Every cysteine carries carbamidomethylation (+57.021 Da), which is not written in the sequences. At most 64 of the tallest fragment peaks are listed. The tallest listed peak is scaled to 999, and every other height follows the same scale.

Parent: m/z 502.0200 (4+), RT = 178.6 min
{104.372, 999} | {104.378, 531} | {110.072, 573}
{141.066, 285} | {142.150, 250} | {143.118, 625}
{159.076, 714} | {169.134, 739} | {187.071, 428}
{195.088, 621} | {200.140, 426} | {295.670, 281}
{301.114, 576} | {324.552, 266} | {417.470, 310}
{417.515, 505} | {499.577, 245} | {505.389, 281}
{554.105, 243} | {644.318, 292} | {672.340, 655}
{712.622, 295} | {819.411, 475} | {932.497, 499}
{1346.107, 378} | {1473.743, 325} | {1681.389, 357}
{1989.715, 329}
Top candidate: DANLVGLPVGHLFGTHTTR, 90%
Mods: none
Formula: C89H141N27O26
Theoretical neutral mass: 2004.0541 Da
Error: -1.6 ppm
Matched intensity: 31%
Bond coverage: 5 of 18
Source protein: LysR substrate-binding domain protein (L490_3507, A0ABR4RK61)
Protein's organism: Bordetella bronchiseptica
Measured neutral mass: 2004.051 Da
Order not shown by the fragments: D1-A2, L4-H11, G14-R19
Ions assigned: {"110.072": "H immonium", "159.076": "a2", "187.071": "b2", "301.114": "b3", "672.340": "y6", "819.411": "y7", "932.497": "y8"}

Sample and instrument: The analysed material came from Bordetella bronchiseptica. Sample details: material: cells; medium: Stainer-Scholte medium. Proteins were cut into peptides with trypsin. The measurements were made on Q Exactive.